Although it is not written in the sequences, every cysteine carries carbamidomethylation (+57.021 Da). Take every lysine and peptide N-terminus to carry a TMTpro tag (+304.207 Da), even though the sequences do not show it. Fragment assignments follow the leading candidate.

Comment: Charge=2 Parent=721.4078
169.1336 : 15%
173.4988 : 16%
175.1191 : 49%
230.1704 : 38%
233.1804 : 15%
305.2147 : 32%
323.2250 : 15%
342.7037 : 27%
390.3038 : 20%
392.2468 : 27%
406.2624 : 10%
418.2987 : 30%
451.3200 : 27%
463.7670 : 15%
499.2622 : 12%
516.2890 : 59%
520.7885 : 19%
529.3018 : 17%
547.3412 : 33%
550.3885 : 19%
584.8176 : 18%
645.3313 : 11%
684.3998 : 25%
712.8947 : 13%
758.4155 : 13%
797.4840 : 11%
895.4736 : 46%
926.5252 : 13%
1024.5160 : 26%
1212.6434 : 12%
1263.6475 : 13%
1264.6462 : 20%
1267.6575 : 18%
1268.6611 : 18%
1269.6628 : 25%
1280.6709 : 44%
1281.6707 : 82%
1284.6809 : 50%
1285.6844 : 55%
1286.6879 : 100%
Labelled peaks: 175.12 (y1), 516.29 (y4), 645.33 (y5), 758.42 (y6), 895.47 (y7), 1024.52 (y8), 418.30 (b1), 547.34 (b2), 684.40 (b3), 797.48 (b4), 926.53 (b5), 463.77 (b5(2+)), 520.79 (b6(2+)), 584.82 (b7(2+)), 499.26 (y4-NH3), 390.30 (a1), 712.89 (precursor-NH3(2+)), 305.21 (tag ion)
First choice: LEHLENQVR (confidence 99%)
PTMs: only the fixed ones | Calculated monoisotopic mass: 1440.8010 Da | Explained intensity: 40% | Bond coverage: 8 of 8 | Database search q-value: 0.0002 | Taxon: Rattus norvegicus | Precursor neutral mass: 1440.801 Da | Order not shown by the fragments: none

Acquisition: Sampled organism(s): Rattus norvegicus. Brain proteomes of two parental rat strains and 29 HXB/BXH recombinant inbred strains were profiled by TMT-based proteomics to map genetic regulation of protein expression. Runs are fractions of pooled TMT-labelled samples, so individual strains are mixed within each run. Sample conditions: material: whole brain. Peptides were produced with trypsin as the protease. Fragmentation: HCD; instrument: Orbitrap Fusion.